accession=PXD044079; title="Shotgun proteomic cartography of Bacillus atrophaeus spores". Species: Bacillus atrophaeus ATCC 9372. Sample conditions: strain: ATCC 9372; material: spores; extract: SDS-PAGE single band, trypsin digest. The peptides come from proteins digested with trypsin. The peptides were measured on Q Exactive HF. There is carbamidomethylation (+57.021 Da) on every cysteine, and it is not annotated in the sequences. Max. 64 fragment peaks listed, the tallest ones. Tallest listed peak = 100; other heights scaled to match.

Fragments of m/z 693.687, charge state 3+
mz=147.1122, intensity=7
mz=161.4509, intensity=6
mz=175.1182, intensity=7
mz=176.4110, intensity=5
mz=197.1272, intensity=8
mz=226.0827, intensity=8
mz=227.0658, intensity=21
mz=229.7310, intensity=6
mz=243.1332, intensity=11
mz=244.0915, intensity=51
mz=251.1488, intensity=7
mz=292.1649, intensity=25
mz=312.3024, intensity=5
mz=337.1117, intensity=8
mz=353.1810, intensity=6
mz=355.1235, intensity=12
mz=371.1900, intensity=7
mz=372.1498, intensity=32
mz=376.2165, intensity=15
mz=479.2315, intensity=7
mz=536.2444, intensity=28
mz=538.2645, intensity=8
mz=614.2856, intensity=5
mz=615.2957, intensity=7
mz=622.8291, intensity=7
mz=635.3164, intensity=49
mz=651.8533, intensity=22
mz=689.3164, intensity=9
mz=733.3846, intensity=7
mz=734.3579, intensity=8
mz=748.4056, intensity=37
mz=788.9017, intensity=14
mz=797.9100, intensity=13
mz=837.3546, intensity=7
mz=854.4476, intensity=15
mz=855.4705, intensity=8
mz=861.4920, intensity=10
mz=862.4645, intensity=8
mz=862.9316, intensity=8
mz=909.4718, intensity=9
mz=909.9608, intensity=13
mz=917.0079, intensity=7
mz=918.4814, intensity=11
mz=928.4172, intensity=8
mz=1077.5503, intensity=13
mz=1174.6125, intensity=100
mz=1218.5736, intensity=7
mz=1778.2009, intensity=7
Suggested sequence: DQQIEYKPSEIIVCTGAK
ID confidence: 99%
Chemical formula: C90H147N23O31S
Calculated monoisotopic mass: 2078.0354 Da
Cleavages seen: 13 of 17
Species: Bacillus atrophaeus
Observed mass: 2078.039 Da
Stretches of unproven order: D1-Q2, S9-E10, T15-A17
Annotated peaks:
- y11, 1174.6125
- b2, 244.0915
- y6, 635.3164
- y7, 748.4056
- b3, 372.1498
- y5, 536.2444
- internal-YK, 292.1649
- y12^2, 651.8533
- b2-NH3, 227.0658
- y15^2, 854.4476
- y4, 376.2165
- y14-H2O^2, 788.9017
- y10, 1077.5503
- y16-NH3^2, 909.9608
- y14^2, 797.9100
- b3-NH3, 355.1235
- y16^2, 918.4814
- internal-IE, 243.1332
- y8, 861.4920
- y16-H2O^2, 909.4718
- b2-H2O, 226.0827
- b10, 1218.5736
- y1, 147.1122
- internal-QIE, 371.1900
- y13^2, 733.3846
- internal-QIE-H2O, 353.1810
- b5, 614.2856